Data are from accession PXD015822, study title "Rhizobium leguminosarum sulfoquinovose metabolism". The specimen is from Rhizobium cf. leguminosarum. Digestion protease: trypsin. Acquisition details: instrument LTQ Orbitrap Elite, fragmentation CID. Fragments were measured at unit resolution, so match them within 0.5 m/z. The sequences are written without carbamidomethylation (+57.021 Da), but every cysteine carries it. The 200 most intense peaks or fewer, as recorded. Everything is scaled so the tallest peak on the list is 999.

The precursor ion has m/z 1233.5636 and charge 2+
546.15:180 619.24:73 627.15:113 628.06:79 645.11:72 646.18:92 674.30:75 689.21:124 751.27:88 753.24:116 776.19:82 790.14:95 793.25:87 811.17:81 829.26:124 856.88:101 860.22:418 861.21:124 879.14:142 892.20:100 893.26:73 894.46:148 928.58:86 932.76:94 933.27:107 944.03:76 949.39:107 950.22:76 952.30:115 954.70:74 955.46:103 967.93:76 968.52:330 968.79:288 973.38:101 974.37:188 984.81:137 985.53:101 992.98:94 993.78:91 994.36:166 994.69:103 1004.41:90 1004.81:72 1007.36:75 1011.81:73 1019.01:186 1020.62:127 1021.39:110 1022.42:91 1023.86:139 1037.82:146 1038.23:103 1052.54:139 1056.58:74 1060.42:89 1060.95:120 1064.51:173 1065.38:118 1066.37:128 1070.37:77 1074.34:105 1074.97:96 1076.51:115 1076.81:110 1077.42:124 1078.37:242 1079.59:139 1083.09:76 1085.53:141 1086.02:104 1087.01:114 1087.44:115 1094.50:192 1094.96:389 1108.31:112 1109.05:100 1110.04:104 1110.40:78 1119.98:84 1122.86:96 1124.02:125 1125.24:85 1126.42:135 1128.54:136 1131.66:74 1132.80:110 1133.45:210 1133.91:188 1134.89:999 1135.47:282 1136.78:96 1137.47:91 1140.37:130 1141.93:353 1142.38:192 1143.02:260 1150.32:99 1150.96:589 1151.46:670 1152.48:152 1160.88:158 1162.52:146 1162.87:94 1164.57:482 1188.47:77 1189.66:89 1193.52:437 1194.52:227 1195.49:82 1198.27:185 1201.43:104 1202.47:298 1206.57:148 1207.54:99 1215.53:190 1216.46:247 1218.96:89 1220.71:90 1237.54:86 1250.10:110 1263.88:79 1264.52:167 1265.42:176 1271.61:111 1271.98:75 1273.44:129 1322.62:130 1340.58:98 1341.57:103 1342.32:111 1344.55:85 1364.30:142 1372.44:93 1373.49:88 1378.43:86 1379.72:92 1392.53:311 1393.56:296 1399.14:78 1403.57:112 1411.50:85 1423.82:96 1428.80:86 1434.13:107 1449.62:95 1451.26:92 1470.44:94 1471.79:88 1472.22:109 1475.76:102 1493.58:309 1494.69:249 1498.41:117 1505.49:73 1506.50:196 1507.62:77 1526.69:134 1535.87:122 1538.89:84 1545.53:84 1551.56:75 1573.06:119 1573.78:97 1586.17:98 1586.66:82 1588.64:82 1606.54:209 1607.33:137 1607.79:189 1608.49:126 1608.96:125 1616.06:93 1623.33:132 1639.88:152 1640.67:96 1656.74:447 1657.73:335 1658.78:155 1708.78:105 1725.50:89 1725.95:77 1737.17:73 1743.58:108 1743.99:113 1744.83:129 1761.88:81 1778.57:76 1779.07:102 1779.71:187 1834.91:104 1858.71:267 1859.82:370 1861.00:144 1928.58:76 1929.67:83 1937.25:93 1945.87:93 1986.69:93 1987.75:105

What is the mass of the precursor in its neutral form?
By the relation M = (m/z − 1.00728) × 2, M is 2465.113 Da.

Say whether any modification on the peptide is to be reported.
No, none to report.

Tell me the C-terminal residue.
Phenylalanine [F].

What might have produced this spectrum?
WKPYLGDGFEAQTYSDSQNLF (99%)

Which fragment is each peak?
ion	m/z
y8	973.38
y9	1074.34
y10	1202.47
y11	1273.44
y14	1606.54
y16	1778.57
b7	860.22
b9	1064.51
b10	1193.52
b11	1264.52
b12	1392.53
b13	1493.58
b14	1656.74
b16	1858.71
b20++	1151.46
y7-NH3	793.25
y14-H2O	1588.64
b7 isotope	861.21
b9 isotope	1065.38
b10 isotope	1194.52
b12 isotope	1393.56
b13 isotope	1494.69
b14 isotope	1657.73
b16 isotope	1859.82

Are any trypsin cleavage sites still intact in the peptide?
Count: 0.